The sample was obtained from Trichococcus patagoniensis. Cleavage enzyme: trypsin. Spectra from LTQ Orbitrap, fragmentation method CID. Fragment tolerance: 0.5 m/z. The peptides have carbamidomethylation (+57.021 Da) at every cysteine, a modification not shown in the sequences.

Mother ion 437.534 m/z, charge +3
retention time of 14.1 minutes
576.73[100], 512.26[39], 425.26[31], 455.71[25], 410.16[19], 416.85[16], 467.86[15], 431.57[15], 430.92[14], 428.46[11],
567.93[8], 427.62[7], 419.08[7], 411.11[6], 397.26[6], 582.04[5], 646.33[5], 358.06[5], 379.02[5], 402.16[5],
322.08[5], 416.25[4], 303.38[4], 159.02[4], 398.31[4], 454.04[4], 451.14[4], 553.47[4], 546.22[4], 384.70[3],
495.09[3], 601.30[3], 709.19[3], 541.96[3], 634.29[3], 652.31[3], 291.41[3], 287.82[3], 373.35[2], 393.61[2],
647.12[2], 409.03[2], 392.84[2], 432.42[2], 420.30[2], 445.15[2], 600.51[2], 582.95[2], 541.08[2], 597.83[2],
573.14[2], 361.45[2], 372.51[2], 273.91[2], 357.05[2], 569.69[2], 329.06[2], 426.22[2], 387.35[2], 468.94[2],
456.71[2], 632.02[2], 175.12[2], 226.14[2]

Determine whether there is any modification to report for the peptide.
Yes, the peptide has oxidation on M9.

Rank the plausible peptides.
GTELDRGMM[+15.9949]ER
Assignment confidence: strong
Alternatives: n/a

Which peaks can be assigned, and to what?
159.02 b2
430.92 b8^2+
431.57 precursor-18^3+
451.14 y3
455.71 y7^2+
512.26 y8^2+
567.93 y9-18^2+
576.73 y9^2+

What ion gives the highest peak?
For m/z 576.73, the assignment is y9^2+: the last 9 residues (ELDRGMMER), charge 2+.

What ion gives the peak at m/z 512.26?
Peak at m/z 512.26, assigned y8^2+: the last 8 residues (LDRGMMER), charge 2+.

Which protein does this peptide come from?
DNA-directed RNA polymerase subunit beta (rpoB, A0A2T5IJE2), residues 312 to 322.